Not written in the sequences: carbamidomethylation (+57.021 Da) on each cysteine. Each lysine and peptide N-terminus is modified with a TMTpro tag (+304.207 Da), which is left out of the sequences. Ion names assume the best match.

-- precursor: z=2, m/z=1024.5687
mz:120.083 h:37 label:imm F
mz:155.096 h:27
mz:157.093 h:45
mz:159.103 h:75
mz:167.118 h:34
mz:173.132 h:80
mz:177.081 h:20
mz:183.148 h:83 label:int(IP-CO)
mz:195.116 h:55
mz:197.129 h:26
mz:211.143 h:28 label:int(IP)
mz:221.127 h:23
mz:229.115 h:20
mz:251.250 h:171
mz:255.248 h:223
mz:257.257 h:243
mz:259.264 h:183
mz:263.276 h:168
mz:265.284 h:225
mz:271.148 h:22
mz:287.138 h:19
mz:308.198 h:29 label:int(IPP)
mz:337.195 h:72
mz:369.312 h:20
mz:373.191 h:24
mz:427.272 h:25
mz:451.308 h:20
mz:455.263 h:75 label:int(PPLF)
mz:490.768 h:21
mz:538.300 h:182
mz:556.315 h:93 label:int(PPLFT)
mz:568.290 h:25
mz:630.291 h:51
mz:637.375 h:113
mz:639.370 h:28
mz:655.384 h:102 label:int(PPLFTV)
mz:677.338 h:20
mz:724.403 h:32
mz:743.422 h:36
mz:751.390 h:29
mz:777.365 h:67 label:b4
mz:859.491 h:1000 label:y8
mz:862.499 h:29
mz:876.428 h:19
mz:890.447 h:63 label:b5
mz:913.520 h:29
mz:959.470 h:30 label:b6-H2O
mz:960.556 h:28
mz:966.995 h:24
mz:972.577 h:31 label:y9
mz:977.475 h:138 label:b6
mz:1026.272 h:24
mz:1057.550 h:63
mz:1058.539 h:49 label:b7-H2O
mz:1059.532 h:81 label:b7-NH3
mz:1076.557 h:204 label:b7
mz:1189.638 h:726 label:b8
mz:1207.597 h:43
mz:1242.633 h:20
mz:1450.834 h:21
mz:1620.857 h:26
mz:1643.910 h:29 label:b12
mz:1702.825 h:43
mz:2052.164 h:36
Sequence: NNEDISVIPPLFTVSV
Est. probability: 0.85
Mods: only the fixed ones; Elemental formula: C87[13C]7H151N19[15N]2O29; Theoretical neutral mass: 2047.1162 Da; Matched intensity: 51%; Bond coverage: 6 of 15; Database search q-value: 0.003; Precursor neutral mass: 2047.123 Da; Order not shown by the fragments: N1-D4, P9-F12, T13-V16

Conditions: Source species: Cricetulus griseus. Sample conditions: run type: fraction series; strain: CHO-K1 GS; material: cells; extract: tryptic peptides, high pH reversed-phase fraction; fraction: fraction 3. The enzyme used for digestion was trypsin. Acquired on timsTOF Pro.